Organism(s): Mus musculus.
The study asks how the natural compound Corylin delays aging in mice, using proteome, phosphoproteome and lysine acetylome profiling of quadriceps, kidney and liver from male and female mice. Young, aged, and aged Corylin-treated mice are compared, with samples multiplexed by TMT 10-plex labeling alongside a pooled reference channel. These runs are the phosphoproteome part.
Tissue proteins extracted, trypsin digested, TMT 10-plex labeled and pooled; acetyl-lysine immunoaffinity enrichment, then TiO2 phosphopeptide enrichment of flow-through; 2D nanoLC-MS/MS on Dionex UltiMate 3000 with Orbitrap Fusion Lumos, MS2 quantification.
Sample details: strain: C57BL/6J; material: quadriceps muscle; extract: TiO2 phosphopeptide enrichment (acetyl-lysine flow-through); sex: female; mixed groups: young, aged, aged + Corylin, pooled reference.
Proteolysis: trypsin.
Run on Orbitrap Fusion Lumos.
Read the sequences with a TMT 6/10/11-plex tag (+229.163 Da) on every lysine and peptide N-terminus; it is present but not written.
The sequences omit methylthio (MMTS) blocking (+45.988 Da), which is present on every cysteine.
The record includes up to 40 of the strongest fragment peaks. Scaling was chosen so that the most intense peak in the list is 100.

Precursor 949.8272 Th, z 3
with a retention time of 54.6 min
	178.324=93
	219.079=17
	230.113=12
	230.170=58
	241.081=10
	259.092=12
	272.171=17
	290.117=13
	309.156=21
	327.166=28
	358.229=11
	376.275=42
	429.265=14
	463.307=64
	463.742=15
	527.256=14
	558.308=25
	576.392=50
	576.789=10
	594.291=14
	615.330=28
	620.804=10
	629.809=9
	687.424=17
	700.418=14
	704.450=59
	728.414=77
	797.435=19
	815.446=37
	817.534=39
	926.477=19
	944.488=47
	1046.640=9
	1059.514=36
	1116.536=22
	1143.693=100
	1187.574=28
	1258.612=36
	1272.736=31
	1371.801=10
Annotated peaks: {"internal-AM(ox)": 219.079, "internal-TQ": 230.113, "whole tag": 230.170, "internal-AAM(ox)": 290.117, "internal-PTQ-H2O": 309.156, "internal-PTQ": 327.166, "b1": 358.229, "y1": 376.275, "b2": 429.265, "y2": 463.307, "b3": 558.308, "y3": 576.392, "b4": 615.330, "y4-NH3": 687.424, "a5": 700.418, "y4": 704.450, "b5": 728.414, "b6-H2O": 797.435, "b6": 815.446, "y5": 817.534, "b7-H2O": 926.477, "b7": 944.488, "y7": 1046.640, "b8": 1059.514, "b9": 1116.536, "y8": 1143.693, "b10": 1187.574, "b11": 1258.612, "y9": 1272.736, "y10": 1371.801}
Sequence: QAEGLSEN(deam)GAAM(ox)AVEPTQIQLSK
Confidence in the match: 99%
Mods: deamidation on N8 and oxidation on M12 | Elemental formula: C115[13C]8H205N29[15N]2O43S | Calculated mass: 2846.4737 Da | Backbone bonds with an ion: 20 of 22 | Protein: Dystrophin (Dmd, P11531) | Protein's organism: Mus musculus | Observed mass: 2846.460 Da